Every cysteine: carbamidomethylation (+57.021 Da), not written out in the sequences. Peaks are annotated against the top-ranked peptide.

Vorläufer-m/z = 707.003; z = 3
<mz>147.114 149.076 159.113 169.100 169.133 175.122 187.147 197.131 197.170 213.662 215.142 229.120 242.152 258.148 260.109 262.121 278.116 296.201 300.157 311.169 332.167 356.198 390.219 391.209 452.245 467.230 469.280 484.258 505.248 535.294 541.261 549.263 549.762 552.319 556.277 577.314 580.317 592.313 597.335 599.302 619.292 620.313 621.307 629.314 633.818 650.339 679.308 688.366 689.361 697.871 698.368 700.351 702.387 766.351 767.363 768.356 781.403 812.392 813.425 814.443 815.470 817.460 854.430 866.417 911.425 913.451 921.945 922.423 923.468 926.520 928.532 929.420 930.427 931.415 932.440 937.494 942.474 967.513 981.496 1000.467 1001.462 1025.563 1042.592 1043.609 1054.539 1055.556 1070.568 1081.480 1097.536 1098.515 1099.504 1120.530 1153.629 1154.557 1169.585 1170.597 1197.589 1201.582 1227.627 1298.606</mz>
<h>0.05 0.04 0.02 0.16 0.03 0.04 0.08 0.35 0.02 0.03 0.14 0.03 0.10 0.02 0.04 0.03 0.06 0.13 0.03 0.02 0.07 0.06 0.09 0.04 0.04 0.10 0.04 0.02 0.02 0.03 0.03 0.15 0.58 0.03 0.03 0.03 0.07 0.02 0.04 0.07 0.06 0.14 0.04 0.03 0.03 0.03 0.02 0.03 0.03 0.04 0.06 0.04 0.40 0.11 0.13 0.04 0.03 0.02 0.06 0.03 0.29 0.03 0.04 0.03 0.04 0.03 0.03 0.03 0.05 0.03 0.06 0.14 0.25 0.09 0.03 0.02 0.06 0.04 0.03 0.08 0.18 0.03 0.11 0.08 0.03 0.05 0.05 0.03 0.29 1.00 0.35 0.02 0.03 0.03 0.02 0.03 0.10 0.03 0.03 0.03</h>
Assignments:
* 147.114 = y1
* 781.403 = y7
* 391.209 = y7^2
* 923.468 = y9
* 1054.539 = y10
* 1201.582 = y11
* 866.417 = y15^2
* 930.427 = y16^2
* 260.109 = b2
* 922.423 = b16^2
* 258.148 = y2-18
* 921.945 = y16-17^2
Candidate: MQQYTEHFMAAGYTAIEK, probability 0.90
Theoretical neutral mass: 2117.9550 Da; Backbone bonds with an ion: 8 of 17; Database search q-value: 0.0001; Stretches of unproven order: M1-Q2, Y4-H7, G12-I16
Another precursor seems to contribute: GALQNIIPASTGAAK, charge 2, m/z 706.41; its peaks: b3 242.152, b5 484.258, b6 597.335, y8 702.387, y9 815.470, y11 1042.592

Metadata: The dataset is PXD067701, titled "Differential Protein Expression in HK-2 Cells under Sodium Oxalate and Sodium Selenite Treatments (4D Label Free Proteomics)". In terms of species, the sample is from Homo sapiens. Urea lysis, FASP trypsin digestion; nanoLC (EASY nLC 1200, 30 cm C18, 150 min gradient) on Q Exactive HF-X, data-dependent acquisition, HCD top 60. Recorded for this sample: strain: HK-2; material: cells; treatment: sodium oxalate. Digestion protease: trypsin. Fragmentation = HCD.